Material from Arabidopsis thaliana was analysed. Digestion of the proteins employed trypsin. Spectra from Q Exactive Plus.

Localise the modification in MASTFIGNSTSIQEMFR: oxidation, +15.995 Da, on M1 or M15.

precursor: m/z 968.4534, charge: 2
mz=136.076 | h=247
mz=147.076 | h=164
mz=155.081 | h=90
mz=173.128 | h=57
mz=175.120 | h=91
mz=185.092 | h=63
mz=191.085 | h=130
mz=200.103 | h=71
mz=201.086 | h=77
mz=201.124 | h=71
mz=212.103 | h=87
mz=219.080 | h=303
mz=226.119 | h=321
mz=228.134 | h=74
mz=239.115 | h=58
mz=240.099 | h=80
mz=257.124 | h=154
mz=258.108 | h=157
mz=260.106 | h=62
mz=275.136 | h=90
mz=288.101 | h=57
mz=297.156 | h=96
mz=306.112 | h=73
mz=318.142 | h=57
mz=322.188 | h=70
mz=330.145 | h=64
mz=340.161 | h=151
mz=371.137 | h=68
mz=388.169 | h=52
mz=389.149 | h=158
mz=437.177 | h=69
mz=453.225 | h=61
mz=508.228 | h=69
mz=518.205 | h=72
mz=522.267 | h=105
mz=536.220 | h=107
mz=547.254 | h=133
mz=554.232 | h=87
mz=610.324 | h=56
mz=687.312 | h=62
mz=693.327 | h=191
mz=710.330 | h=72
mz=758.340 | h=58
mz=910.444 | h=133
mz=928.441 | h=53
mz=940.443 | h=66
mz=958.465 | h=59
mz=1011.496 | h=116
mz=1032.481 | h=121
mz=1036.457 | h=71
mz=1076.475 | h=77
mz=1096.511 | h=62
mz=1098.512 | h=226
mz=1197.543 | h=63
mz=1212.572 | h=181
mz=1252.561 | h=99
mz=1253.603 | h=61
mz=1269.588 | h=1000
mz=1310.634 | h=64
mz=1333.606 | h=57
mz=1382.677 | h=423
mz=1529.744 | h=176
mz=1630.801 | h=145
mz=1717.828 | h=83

site: M1 | peptide: M(+15.99)ASTFIGNSTSIQEMFR. Looking at b2 at 219.080, y11 at 1269.588 and y12 at 1382.677, the match is with M1, not with M15.

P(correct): 99%
Identified fragments:
175.12: y1
322.19: y2
453.23: y3
710.33: y5
910.44: y7
1011.50: y8
1212.57: y10
1269.59: y11
1382.68: y12
1529.74: y13
1630.80: y14
1717.83: y15
219.08: b2
306.11: b3
554.23: b5
1252.56: y11-NH3
155.08: b2-CH4SO
288.10: b3-H2O
389.15: b4-H2O
536.22: b5-H2O
191.09: a2
173.13: int(SI-CO)
201.12: int(SI)
240.10: int(QE-H2O)
258.11: int(QE)